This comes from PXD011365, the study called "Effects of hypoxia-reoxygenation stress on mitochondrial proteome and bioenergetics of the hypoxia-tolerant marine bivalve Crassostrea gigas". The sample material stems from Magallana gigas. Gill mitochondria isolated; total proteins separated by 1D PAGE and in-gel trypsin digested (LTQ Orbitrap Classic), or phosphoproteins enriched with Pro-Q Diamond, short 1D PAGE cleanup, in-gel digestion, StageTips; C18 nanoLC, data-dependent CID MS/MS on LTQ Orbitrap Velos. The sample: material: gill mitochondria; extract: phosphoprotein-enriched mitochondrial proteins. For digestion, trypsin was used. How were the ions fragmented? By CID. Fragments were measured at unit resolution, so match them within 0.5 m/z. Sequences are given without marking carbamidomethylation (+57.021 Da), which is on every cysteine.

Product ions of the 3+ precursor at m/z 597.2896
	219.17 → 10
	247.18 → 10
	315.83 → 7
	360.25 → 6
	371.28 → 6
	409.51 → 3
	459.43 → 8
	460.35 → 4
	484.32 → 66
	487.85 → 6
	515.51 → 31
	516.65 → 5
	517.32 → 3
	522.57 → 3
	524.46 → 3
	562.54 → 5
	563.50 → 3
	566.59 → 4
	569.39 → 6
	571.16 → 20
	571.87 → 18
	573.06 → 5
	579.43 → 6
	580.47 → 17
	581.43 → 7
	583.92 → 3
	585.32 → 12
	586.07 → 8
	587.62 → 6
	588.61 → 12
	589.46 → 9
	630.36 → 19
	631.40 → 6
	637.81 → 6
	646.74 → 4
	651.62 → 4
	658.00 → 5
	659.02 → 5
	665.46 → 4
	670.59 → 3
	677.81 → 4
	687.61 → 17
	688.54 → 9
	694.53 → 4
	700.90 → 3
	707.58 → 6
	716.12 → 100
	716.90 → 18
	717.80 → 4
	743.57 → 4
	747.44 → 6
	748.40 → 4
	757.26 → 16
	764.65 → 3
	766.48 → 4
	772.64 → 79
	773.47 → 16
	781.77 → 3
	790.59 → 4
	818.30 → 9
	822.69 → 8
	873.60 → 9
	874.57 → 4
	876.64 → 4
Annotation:
b9²⁺: 515.51
b5: 630.36
b10²⁺ or y11-H2O²⁺: 571.87
b6: 687.61
b6 isotope: 688.54
b8: 873.60
y8²⁺: 459.43
b5 isotope: 631.40
y12²⁺: 659.02
b8 isotope: 874.57
y5: 517.32
Sequences that fit:
#1 ACLERGEGRLMGAIPC | 55%
Precursor neutral mass: 1788.847 Da